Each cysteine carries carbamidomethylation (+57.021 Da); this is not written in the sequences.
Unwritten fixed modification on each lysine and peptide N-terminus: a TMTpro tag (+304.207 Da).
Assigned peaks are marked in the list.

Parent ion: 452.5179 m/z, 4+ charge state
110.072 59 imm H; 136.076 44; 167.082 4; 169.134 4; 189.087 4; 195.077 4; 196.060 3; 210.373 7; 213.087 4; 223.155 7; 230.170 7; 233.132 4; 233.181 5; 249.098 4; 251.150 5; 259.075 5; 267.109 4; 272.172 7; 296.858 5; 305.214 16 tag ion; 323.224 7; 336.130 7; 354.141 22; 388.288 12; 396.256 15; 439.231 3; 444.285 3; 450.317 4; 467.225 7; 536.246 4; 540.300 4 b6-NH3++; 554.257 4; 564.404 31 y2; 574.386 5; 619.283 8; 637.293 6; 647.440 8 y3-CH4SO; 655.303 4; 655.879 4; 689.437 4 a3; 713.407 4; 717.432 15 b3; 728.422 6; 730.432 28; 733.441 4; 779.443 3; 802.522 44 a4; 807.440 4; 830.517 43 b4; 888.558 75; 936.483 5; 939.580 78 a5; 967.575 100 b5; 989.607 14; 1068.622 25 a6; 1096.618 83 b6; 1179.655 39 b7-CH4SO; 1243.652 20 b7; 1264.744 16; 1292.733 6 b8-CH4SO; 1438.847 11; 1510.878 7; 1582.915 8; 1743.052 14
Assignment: RQQLHEM[Oxidation]LK
ID confidence: fairly confident
Modifications: oxidation on M7
Elemental formula: C66[13C]14H137N19[15N]4O21S
Share of listed intensity explained: 57%
Backbone bonds with an ion: 5 of 8
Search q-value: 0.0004
Precursor neutral mass: 1806.042 Da

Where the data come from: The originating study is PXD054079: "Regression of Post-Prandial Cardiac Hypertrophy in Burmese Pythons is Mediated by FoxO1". Organism of origin: Python bivittatus. Sample conditions: material: heart ventricle tissue; mixed: pooled feeding timepoints (TMT multiplex). The digestion used trypsin. Spectra from Q Exactive HF-X. Where isotope peaks gave a fragment's charge, it was converted to its singly charged m/z.